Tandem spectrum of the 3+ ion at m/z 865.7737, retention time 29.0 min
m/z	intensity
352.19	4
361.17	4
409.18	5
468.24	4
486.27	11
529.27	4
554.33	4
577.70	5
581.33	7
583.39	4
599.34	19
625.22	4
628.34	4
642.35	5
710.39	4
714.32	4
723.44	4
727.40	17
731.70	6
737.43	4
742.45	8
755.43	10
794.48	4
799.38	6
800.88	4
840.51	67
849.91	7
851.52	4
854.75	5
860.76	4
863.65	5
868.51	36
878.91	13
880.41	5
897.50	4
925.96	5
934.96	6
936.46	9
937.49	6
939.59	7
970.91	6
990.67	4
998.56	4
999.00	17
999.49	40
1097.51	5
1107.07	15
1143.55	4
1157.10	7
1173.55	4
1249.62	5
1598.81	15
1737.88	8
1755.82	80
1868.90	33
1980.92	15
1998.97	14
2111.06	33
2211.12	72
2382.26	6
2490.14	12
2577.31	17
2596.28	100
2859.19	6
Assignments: 1143.55 -> y12, 799.38 -> y16(2+), 849.91 -> y17(2+) +T, 1755.82 -> y18 +G, 1868.90 -> y19 +I, 934.96 -> y19(2+), 999.00 -> y20(2+) +Q, 2211.12 -> y22 +TL, 599.34 -> b6, 727.40 -> b7 +Q, 897.50 -> b9 +IG, 998.56 -> b10 +T, 925.96 -> y19-18(2+), 1097.51 -> y22-17(2+), 468.24 -> b5-18, 581.33 -> b6-18, 999.49 -> y20(2+) iso1
Proposed peptides:
1) VDAVTLQIGTPEEVTINHGGSGGTDK: 0.90
Mods: none | Precursor mass error: +6.5 ppm | Explained intensity: 39% | Cleavages seen: 7 of 25 | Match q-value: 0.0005 | Measured neutral mass: 2594.299 Da | Order taken from the database: V1-V4, T5-L6, P11-V14, T15-K26

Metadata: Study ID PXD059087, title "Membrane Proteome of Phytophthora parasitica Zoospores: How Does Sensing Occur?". The sample was taken from Phytophthora nicotianae. Flagella and cell bodies separated, membrane proteins enriched (Mem-PER kit), SDS-PAGE gel bands trypsin-digested, C18 desalted; nanoElute C18 Aurora column, timsTOF Pro, positive DDA-PASEF, PEAKS label-free quantification. The enzyme used for digestion was trypsin. The peptides were measured on timsTOF Pro.